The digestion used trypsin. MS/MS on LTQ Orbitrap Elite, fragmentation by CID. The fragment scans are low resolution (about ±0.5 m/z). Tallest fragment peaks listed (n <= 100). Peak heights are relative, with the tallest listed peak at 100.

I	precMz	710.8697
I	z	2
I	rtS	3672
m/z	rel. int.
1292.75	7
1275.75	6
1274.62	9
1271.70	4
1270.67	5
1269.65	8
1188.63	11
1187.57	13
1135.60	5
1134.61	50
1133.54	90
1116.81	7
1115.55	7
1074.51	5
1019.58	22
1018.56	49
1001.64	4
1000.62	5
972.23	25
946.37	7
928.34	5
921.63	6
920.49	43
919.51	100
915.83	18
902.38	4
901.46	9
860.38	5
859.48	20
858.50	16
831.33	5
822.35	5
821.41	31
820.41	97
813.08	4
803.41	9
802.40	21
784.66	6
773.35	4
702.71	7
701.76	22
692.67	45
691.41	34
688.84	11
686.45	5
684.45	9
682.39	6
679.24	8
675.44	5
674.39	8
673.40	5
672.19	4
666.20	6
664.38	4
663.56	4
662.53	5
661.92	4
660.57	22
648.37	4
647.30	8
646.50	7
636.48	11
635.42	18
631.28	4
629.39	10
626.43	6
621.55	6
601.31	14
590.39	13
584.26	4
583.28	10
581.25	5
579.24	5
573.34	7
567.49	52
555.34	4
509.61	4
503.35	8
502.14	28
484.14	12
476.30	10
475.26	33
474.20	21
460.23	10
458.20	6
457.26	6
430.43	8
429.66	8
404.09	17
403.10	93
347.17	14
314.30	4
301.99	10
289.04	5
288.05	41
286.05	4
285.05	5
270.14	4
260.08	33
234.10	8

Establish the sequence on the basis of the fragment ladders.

Converting the precursor at m/z 710.8697 (2+) to neutral mass gives 1419.725 Da.

y-ion ladder, read starting at the C-terminus, from H2O plus a proton (19.018):
y2 234.10: +215.08 = a gap that fits K/Q + S, or N + T (order open)
y3 347.17: +113.07 = L/I
y4 475.26: +128.09 = K/Q
y5 590.39: +115.13 = D
y6 691.41: +101.02 = T
y7 820.41: +129.00 = E
y8 919.51: +99.10 = V
y9 1018.56: +99.05 = V
y10 1133.54: +114.98 = D
MH+ exceeds the last y ion by 287.19, corresponding to a gap that fits M + R, or T + W (order open)

The b-ion series, read from the N-terminus, with a start of 1.007 (one proton):
b2 288.05: +287.04 = a gap that fits M + R, or T + W (order open)
b3 403.10: +115.05 = D
b4 502.14: +99.04 = V
b5 601.31: +99.17 = V
b7 831.33: +230.02 = a gap that fits D + D, or E + T, or M + V (order open)
b8 946.37: +115.04 = D
b9 1074.51: +128.14 = K/Q
b10 1187.57: +113.06 = L/I
b11 1274.62: +87.05 = S
Between the last b ion and the whole peptide (MH+ - H2O): 128.10 = K/Q

Sequence with mass gaps: {287.04}DVVETD(K/Q)LS(K/Q). Mass does not tell L from I, so L stands for either.

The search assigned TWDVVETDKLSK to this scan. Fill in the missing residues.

287.04 = TW (calculated 287.127)
The peptide's calculated mass is 1419.725 Da.

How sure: 99%
Assignments:
y2	234.10
y3	347.17
y4	475.26
y5	590.39
y6	691.41
y7	820.41
y8	919.51
y8(2+)	460.23
y9	1018.56
y10	1133.54
y10(2+)	567.49
y11(2+)	660.57
b2	288.05
b3	403.10
b4	502.14
b5	601.31
b7	831.33
b8	946.37
b9	1074.51
b10	1187.57
b11	1274.62
y4-H2O	457.26
y4-NH3	458.20
y6-H2O	673.40
y6-NH3	674.39
y7-H2O	802.40
y8-H2O	901.46
y10-H2O	1115.55
b2-H2O	270.14
b4-H2O	484.14
b5-H2O	583.28
b8-H2O	928.34
a2	260.08
a4	474.20
prec-H2O(2+)	701.76
b3+i	404.09
y4+i	476.30
y7+i	821.41
y8+i	920.49
y9+i	1019.58
y10+i	1134.61
b10+i	1188.63
b11+i	1275.75